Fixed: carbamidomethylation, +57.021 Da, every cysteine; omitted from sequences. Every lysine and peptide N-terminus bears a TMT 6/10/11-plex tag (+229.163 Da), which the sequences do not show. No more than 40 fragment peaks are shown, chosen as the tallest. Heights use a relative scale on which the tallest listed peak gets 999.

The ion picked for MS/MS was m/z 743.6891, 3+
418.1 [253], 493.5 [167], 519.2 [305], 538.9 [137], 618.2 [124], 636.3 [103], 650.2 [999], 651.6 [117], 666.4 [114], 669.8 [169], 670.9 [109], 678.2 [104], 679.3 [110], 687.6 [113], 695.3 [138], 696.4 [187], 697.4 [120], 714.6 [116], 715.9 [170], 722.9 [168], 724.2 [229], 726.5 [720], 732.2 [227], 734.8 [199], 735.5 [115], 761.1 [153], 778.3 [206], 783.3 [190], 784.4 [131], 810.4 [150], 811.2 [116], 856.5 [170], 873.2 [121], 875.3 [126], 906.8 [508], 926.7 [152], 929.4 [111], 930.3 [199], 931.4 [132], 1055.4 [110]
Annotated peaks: 418.1 y4, 519.2 y5, 618.2 y6, 778.3 y7, 669.8 b9^2, 726.5 b10^2, 906.8 b13^2
Proposed sequence: PFLDDCVFDLCVTGGER [probable, 90%]
PTMs: only the fixed ones
Chemical formula: C94[13C]4H150N23[15N]O31S2
Monoisotopic mass: 2228.0445 Da
Mass error: +0.4 ppm
Cleavages seen: 5 of 16
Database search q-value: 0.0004
Source protein: Mucin-2 (Fcgbp, E9Q9C6)
Species: Mus musculus
Stretches of unproven order: P1-D9, G14-R17

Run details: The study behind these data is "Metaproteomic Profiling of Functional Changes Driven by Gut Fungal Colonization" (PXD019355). Organism(s): Mus musculus. Sample details: material: jejunal tissue. Peptides were produced with trypsin as the protease. Spectra from Orbitrap Fusion Lumos, fragmentation method CID. Fragments were measured at unit resolution, so match them within 0.5 m/z.